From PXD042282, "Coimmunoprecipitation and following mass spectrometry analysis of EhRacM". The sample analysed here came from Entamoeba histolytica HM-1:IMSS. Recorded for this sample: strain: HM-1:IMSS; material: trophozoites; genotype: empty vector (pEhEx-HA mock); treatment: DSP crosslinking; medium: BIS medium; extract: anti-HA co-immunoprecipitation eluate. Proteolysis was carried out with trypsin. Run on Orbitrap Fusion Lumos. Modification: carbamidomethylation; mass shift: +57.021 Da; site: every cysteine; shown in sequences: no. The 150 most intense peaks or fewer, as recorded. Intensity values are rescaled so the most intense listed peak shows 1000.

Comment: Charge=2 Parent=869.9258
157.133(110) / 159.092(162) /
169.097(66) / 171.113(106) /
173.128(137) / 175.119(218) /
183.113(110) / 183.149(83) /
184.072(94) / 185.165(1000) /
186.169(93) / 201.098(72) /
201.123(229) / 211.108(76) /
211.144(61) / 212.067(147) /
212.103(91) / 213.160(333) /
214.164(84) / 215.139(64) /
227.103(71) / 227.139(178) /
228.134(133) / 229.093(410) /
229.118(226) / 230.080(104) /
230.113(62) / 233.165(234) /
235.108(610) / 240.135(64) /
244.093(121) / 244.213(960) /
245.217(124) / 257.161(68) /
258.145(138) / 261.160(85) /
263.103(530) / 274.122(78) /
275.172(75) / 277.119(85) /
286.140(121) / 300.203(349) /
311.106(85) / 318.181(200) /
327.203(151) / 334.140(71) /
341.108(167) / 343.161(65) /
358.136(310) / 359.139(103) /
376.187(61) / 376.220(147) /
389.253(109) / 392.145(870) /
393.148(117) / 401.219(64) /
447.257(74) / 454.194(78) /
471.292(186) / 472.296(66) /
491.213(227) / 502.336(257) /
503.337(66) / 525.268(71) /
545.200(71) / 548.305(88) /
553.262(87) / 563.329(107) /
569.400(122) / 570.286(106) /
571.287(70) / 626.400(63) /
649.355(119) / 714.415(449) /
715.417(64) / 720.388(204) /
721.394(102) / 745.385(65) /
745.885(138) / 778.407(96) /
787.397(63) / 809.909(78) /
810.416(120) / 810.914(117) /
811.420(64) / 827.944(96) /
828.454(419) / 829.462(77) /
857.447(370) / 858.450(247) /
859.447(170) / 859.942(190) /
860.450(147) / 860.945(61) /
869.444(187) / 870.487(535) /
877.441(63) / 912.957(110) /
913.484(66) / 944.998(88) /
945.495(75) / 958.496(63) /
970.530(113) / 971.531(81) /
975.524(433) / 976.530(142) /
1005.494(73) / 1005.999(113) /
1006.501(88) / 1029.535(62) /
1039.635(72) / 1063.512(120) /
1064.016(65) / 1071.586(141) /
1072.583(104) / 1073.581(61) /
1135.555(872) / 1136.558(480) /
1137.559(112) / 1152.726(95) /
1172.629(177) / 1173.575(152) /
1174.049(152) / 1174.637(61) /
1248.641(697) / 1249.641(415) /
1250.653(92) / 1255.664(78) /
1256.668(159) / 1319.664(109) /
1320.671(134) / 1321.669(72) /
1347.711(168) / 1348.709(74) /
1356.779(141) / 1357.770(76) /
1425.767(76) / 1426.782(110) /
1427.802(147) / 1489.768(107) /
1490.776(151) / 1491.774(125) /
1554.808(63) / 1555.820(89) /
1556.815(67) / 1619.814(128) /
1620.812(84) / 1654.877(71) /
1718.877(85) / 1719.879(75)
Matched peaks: 175.119 -> y1 +R; 389.253 -> y3 +TI; 502.336 -> y4 +L; 714.415 -> y6 +PD; 828.454 -> y7 +N; 975.524 -> y8 +F; 1135.555 -> y9 +C; 1248.641 -> y10 +I; 1347.711 -> y11 +V; 263.103 -> b2 +DF; 392.145 -> b3 +E; 491.213 -> b4 +V; 958.496 -> y8-NH3; 235.108 -> a2; 376.187 -> int(FEV); 393.148 -> b3 13C; 503.337 -> y4 13C; 715.417 -> y6 13C; 829.462 -> y7 13C; 976.530 -> y8 13C; 1136.558 -> y9 13C; 1137.559 -> y9 13C2; 1249.641 -> y10 13C; 1250.653 -> y10 13C2; 1348.709 -> y11 13C
Sequence: DFEVICFNPDLTIR (99%)
Molecular formula: C78H119N19O24S; Theoretical neutral mass: 1737.8396 Da; Precursor mass error: -1.5 ppm; Cleavages seen: 10 of 13; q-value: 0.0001; Taxon: Entamoeba histolytica; Precursor neutral mass: 1737.837 Da
Probable second peptide in the scan: VINNEFGIVEGLM[Oxidation]TTIHATTATQK (3+, m/z 868.78): 213.160 -> b2; 275.172 -> y2; 327.203 -> b3; 376.220 -> y3; 447.257 -> y4; 548.305 -> y5; 570.286 -> b5; 649.355 -> y6; 720.388 -> y7; 857.447 -> y8; 970.530 -> y9; 1071.586 -> y10; 1172.629 -> y11; 1319.664 -> y12; 1489.768 -> y14